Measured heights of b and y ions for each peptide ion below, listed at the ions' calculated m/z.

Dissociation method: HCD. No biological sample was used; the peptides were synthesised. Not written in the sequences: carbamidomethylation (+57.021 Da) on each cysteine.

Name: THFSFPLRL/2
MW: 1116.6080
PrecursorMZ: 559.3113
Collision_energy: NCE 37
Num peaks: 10
132.102 1 y_1
239.114 97 b_2
288.203 3 y_2
386.182 17 b_3
473.214 2 b_4
498.340 20 y_4
508.787 6 y_8^2
645.408 13 y_5
732.440 59 y_6
879.509 100 y_7

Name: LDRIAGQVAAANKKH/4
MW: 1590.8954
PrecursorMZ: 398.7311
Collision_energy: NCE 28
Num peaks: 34
156.077 96 y_1
193.113 3 b_3^2
229.118 4 b_2
249.655 3 b_4^2
263.658 5 y_4^2
280.168 2 y_8^3
284.172 10 y_2
285.174 2 b_5^2
299.177 19 y_5^2
313.685 2 b_6^2
334.696 43 y_6^2
370.214 100 y_7^2
377.714 11 b_7^2
385.219 31 b_3
412.267 7 y_3
419.748 54 y_8^2
427.248 4 b_8^2
455.269 10 y_13^3
483.778 5 y_9^2
493.611 55 y_14^3
498.303 20 b_4
512.288 19 y_10^2
526.310 21 y_4
547.807 4 y_11^2
569.341 21 b_5
597.347 28 y_5
604.349 2 y_12^2
626.362 30 b_6
654.873 1 b_13^2
668.384 35 y_6
739.421 26 y_7
754.421 37 b_7
838.489 5 y_8
853.489 2 b_8

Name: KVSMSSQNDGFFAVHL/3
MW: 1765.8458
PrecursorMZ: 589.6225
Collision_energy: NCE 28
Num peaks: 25
132.102 10 y_1
269.161 64 y_2
293.671 18 y_5^2
315.203 7 b_3
367.205 9 y_6^2
368.229 19 y_3
374.687 2 b_7^2
395.716 2 y_7^2
431.708 4 b_8^2
439.266 46 y_4
446.243 16 b_4
489.221 10 b_9^2
517.732 4 b_10^2
574.280 3 y_10^2
586.335 100 y_5
620.307 12 b_6
733.403 17 y_6
748.366 20 b_7
790.425 37 y_7
862.409 5 b_8
905.452 13 y_8
977.436 4 b_9
1019.495 10 y_9
1034.457 13 b_10
1181.526 3 b_11

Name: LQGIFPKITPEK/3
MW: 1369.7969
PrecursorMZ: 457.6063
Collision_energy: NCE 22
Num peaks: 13
147.113 2 y_1
242.150 15 b_2
299.171 2 b_3
373.208 3 y_3
406.747 4 y_7^2
474.256 1 y_4
480.282 7 y_8^2
536.824 2 y_9^2
565.334 100 y_10^2
587.340 2 y_5
629.364 31 y_11^2
812.488 5 y_7
959.556 2 y_8

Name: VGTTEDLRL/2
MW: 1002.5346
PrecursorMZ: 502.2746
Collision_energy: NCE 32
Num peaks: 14
132.102 10 y_1
157.097 24 b_2
258.145 9 b_3
288.203 13 y_2
373.706 5 y_6^2
401.287 67 y_3
424.230 2 y_7^2
436.727 3 b_8^2
516.314 32 y_4
645.357 54 y_5
746.404 59 y_6
847.452 30 y_7
872.447 1 b_8
904.473 100 y_8

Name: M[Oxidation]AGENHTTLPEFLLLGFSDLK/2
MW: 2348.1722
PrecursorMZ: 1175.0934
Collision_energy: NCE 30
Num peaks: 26
147.113 10 y_1
260.197 40 y_2
375.224 9 y_3
462.256 21 y_4
519.187 5 b_5
609.324 18 y_5
656.246 20 b_6
666.346 84 y_6
672.798 23 b_12^2
729.340 23 b_13^2
757.293 15 b_7
779.430 41 y_7
785.882 6 b_14^2
858.341 14 b_8
870.935 5 b_16^2
892.514 22 y_8
916.004 15 y_16^2
971.425 55 b_9
1005.598 9 y_9
1152.666 5 y_10
1344.589 7 b_12
1378.762 100 y_12
1457.673 8 b_13
1491.846 19 y_13
1592.893 20 y_14
1693.941 17 y_15

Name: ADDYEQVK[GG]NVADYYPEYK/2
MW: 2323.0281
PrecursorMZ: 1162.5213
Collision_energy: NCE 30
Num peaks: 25
147.113 3 y_1
187.071 2 b_2
302.098 18 b_3
310.176 30 y_2
439.219 4 y_3
465.162 7 b_4
536.271 100 y_4
594.204 14 b_5
699.335 22 y_5
722.263 16 b_6
752.359 2 y_11^2
821.331 14 b_7
862.398 18 y_6
930.444 1 y_14^2
977.425 13 y_7
1048.462 27 y_8
1063.469 6 b_8
1147.531 9 y_9
1177.512 3 b_9
1261.573 20 y_10
1276.580 4 b_10
1462.645 1 b_12
1503.711 17 y_11
1602.780 6 y_12
1788.771 1 b_14

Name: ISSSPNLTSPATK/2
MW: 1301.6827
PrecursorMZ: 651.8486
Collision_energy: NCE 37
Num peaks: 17
147.113 10 y_1
201.123 42 b_2
248.160 24 y_2
288.155 4 b_3
319.198 6 y_3
375.187 3 b_4
416.250 100 y_4
464.759 28 y_9^2
503.282 48 y_5
508.275 2 y_10^2
604.330 49 y_6
717.414 31 y_7
831.457 30 y_8
928.510 69 y_9
1015.542 10 y_10
1102.574 19 y_11
1189.606 18 y_12

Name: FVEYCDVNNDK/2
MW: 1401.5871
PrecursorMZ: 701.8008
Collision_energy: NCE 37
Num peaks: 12
147.113 16 y_1
247.144 100 b_2
262.140 30 y_2
376.187 64 b_3
432.679 3 y_7^2
490.226 83 y_4
589.294 47 y_5
704.321 39 y_6
864.352 41 y_7
1027.419 28 b_8
1156.458 25 y_9
1255.526 3 y_10

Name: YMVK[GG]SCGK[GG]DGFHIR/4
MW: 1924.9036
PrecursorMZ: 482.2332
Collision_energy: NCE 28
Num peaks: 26
175.119 14 y_1
213.135 7 y_3^2
286.669 1 y_4^2
288.203 11 y_2
295.111 28 b_2
315.180 15 y_5^2
318.662 2 b_4^2
372.693 5 y_6^2
394.180 3 b_3
401.861 2 y_9^3
425.262 16 y_3
430.872 3 y_10^3
493.762 11 y_7^2
511.584 35 y_11^3
522.273 29 y_8^2
544.607 100 y_12^3
572.330 7 y_4
588.287 31 y_13^3
602.288 20 y_9^2
629.352 20 y_5
636.317 3 b_4
645.804 74 y_10^2
744.379 28 y_6
766.873 39 y_11^2
816.407 6 y_12^2
1043.538 4 y_8

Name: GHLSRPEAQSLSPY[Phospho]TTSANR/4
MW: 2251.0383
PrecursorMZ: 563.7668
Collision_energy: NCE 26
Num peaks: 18
195.088 6 b_2
308.172 3 b_3
360.199 4 y_3
421.886 1 b_12^3
447.231 11 y_4
488.752 5 b_9^2
495.208 100 y_8^2
532.268 20 b_10^2
538.724 13 y_9^2
548.279 7 y_5
588.810 11 b_11^2
632.326 41 b_12^2
649.326 8 y_6
802.367 2 b_14^2
802.851 3 y_14^2
892.356 4 y_7
976.496 2 b_9
989.409 5 y_8

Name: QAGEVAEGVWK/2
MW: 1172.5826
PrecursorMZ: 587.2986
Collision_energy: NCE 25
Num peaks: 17
147.113 9 y_1
200.103 21 b_2
257.124 2 b_3
333.192 28 y_2
386.167 6 b_4
394.719 3 y_7^2
432.261 2 y_3
485.235 3 b_5
487.751 3 y_9^2
489.282 23 y_4
618.325 29 y_5
689.362 100 y_6
788.430 65 y_7
841.405 2 b_9
917.473 6 y_8
974.494 56 y_9
1045.531 11 y_10

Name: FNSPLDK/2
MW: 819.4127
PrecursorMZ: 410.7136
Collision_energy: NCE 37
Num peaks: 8
147.113 36 y_1
236.642 5 y_4^2
262.140 100 y_2
349.151 3 b_3
375.224 29 y_3
472.277 93 y_4
559.309 42 y_5
673.352 20 y_6

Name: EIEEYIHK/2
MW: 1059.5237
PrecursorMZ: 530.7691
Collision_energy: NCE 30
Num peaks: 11
147.113 41 y_1
243.134 40 b_2
284.172 49 y_2
372.177 25 b_3
397.256 20 y_3
409.706 11 y_6^2
466.248 6 y_7^2
560.319 38 y_4
689.362 53 y_5
818.404 100 y_6
931.488 6 y_7